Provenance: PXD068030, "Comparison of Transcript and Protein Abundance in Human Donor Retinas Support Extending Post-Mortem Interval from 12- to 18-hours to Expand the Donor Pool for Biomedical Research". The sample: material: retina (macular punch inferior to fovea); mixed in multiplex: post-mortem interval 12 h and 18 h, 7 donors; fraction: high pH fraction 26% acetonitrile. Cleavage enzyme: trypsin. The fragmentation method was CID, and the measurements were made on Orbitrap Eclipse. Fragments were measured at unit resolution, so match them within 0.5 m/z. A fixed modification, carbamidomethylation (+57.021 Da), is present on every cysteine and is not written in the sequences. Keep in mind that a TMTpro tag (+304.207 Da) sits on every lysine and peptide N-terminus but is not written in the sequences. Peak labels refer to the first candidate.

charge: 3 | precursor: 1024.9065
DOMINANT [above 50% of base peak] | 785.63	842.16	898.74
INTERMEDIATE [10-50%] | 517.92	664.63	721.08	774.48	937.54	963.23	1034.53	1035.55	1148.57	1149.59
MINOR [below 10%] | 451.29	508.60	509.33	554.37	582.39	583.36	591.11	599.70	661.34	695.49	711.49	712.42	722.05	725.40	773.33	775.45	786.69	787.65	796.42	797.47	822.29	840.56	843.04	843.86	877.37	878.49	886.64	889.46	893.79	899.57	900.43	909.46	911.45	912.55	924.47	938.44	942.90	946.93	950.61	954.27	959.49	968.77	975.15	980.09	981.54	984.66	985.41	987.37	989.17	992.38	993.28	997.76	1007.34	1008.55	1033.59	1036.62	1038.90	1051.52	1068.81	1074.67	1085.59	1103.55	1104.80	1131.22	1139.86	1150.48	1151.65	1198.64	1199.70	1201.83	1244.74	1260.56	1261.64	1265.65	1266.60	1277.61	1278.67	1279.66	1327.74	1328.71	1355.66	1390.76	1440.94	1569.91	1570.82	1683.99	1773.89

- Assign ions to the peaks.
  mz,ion
451.29,y1
517.92,y6 2+
582.39,y2
583.36,y2 13C
661.34,b3
664.63,b9 2+
711.49,y3
712.42,y3 13C
721.08,b10 2+
774.48,b4
775.45,b4 13C
785.63,b11 2+
840.56,y4
842.16,b12 2+
898.74,b13 2+
937.54,y5
938.44,y5 13C
963.23,b14 2+
984.66,b6
1034.53,y6
1035.55,y6 13C
1085.59,b7
1148.57,y7
1149.59,y7 13C
1198.64,b8
1199.70,b8 13C
1260.56,y8-NH3
1261.64,y8-NH3 13C
1277.61,y8
1278.67,y8 13C
1327.74,b9
1328.71,b9 13C
1390.76,y9
1440.94,b10
1569.91,b11
1570.82,b11 13C

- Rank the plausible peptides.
  QEVLPLTLELEILENPPEEMK
Certainty: 99%

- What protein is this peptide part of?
  Eukaryotic translation initiation factor 4 gamma 3 (EIF4G3, O43432), residues 378 to 398.

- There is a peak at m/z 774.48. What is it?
  The annotation at m/z 774.48 is b4, which stands for the first 4 residues (QEVL), charge 1+.